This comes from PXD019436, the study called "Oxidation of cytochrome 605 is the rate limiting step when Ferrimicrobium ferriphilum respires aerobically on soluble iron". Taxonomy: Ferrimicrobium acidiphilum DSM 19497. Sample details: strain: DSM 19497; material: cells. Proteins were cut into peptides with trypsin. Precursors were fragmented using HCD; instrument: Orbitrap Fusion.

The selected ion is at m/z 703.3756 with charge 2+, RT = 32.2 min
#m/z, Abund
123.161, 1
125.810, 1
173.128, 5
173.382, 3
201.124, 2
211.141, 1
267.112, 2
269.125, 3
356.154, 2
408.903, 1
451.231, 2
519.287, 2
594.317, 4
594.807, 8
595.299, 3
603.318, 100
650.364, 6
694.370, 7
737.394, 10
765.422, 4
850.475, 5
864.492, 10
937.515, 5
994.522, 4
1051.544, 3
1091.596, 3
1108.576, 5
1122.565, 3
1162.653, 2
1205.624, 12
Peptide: SIPGNSLSGSAFLR 0.99
Chemical formula: C61H100N18O20
Calculated mass: 1404.7361 Da
Matched intensity: 81%
Protein: Endolytic murein transglycosylase (mltG, A0A0D8FXI7)
Position in protein: 126-139
Taxon: Ferrimicrobium acidiphilum
Neutral mass: 1404.737 Da
Residues whose order the peaks leave open: S1-I2, G9-R14
Peak assignments: 650.36 [y6+], 737.39 [y7+ +S], 850.48 [y8+ +L], 937.52 [y9+ +S], 1051.54 [y10+ +N], 1108.58 [y11+ +G], 1205.62 [y12+ +P], 603.32 [y12++], 201.12 [b2+ +SI], 594.32 [y12-H2O++], 594.81 [y12-NH3++], 451.23 [b5-H2O+], 173.13 [a2+], 694.37 [precursor-H2O++], 269.13 [internal PGN], 356.15 [internal PGNS]
Probably mixed in: QDAGGIVVFSGTVR [z=2] - 519.29 [y5+], 765.42 [y7+], 864.49 [y8+], 1162.65 [y12+]